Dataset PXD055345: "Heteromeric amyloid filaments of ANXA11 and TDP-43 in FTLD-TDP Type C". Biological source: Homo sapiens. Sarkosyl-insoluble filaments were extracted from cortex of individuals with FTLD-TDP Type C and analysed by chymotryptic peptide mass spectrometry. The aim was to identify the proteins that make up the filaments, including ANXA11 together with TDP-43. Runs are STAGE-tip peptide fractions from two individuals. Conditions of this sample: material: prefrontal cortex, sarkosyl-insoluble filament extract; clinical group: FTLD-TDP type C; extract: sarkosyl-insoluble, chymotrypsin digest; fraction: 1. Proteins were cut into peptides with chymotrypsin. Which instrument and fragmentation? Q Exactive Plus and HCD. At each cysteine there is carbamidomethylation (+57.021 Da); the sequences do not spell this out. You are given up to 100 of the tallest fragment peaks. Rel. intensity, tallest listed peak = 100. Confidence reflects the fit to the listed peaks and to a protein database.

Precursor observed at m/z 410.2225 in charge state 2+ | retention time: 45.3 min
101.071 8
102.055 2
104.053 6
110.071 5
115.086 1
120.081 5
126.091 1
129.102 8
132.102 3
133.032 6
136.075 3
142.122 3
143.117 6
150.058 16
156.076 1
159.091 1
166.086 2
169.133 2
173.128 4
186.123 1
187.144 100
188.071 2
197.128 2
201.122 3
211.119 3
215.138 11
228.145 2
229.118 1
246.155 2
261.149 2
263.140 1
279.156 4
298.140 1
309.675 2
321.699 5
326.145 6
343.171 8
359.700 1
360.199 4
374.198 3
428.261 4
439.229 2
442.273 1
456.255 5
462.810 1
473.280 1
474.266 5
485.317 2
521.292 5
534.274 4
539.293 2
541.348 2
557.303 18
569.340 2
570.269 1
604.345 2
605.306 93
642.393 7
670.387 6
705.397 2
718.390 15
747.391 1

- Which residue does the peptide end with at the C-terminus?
  Methionine [M].

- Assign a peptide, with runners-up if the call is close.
  * TLARDIM | near certain

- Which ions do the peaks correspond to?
  150.06 (y1), 263.14 (y2), 534.27 (y4), 605.31 (y5), 718.39 (y6), 359.70 (y6^2), 215.14 (b2), 442.27 (b4), 557.30 (b5), 279.16 (b5^2), 670.39 (b6), 197.13 (b2-H2O), 539.29 (b5-H2O), 187.14 (a2), 642.39 (a6), 201.12 (DI-CO internal), 228.15 (AR internal), 229.12 (DI internal), 343.17 (ARD internal), 456.26 (LARD internal), 104.05 (M immonium)

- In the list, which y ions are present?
  y1, y2, y4, y5 and y6.

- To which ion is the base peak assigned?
  Identity of m/z 187.144: a2 - the first 2 residues (TL), charge 1+, minus CO.